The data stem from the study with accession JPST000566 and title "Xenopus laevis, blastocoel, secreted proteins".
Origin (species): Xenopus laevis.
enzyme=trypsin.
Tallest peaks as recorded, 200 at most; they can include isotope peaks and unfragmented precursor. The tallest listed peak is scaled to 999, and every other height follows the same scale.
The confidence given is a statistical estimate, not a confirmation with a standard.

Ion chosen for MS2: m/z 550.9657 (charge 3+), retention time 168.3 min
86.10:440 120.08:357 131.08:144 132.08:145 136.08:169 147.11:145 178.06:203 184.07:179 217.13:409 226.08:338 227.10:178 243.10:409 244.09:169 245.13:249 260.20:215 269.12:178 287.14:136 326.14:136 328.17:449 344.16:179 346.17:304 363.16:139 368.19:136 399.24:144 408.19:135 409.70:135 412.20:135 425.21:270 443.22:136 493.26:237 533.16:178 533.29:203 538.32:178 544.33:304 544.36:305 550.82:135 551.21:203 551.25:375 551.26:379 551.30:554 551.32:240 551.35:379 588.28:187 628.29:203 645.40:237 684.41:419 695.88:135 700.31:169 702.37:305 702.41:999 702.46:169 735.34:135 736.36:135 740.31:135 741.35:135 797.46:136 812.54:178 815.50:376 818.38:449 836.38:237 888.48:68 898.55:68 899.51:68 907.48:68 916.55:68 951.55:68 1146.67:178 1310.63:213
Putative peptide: NQPFTFTLGTGQVIK
Confidence: good, 90%
Elemental formula: C76H119N19O22
Precursor mass error: -1.5 ppm
Explained intensity: 46%
Backbone bonds with an ion: 9 of 14
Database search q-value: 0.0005
Ions assigned:
147.11 → y1
260.20 → y2
544.36 → y5
645.40 → y6
702.41 → y7
815.50 → y8
916.55 → y9
243.10 → b2
588.28 → b5
735.34 → b6
836.38 → b7
684.41 → y7-H2O
797.46 → y8-H2O
399.24 → y8-H2O++
898.55 → y9-H2O
899.51 → y9-NH3
1146.67 → y11-H2O
695.88 → y13-H2O++
226.08 → b2-NH3
818.38 → b7-H2O
217.13 → internal PF-CO
245.13 → internal PF
328.17 → internal PFT-H2O
344.16 → internal GTGQ
346.17 → internal PFT
120.08 → F immonium